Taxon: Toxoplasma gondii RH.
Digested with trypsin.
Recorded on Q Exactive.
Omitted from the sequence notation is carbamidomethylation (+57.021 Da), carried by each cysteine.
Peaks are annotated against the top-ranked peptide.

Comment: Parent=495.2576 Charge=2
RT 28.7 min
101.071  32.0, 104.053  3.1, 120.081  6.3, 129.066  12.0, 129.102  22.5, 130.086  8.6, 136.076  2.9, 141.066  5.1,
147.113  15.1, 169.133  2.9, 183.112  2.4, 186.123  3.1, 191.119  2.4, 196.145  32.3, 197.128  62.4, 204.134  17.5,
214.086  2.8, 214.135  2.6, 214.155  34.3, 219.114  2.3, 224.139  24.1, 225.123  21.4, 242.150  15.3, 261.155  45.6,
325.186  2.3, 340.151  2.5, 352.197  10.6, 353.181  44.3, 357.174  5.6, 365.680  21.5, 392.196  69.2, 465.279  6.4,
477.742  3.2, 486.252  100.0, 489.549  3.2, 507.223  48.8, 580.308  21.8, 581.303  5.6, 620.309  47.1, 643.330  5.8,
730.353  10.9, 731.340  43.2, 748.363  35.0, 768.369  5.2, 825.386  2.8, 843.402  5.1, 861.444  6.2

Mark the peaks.
mz,ion
486.252,precursor-H2O 2+
392.196,y4
507.223,y5
620.309,y6
261.155,y3
353.181,b3-NH3
731.340,y7-NH3
748.363,y7
214.155,a2
101.071,a1
224.139,b2-H2O
129.102,y1-H2O
580.308,b5-H2O
365.680,y7-H2O 2+
225.123,b2-NH3
204.134,y2
242.150,b2
147.113,y1
730.353,y7-H2O
352.197,b3-H2O
130.086,y1-NH3
465.279,b4-H2O
861.444,y8
357.174,internal QLD
768.369,b7-H2O
843.402,b8
186.123,y2-H2O
104.053,M immonium
825.386,b8-H2O

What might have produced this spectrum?
1) QLQLDMGGK: almost certain

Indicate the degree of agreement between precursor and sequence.
The m/z should be 495.2579 in theory, so the error is -0.5 ppm.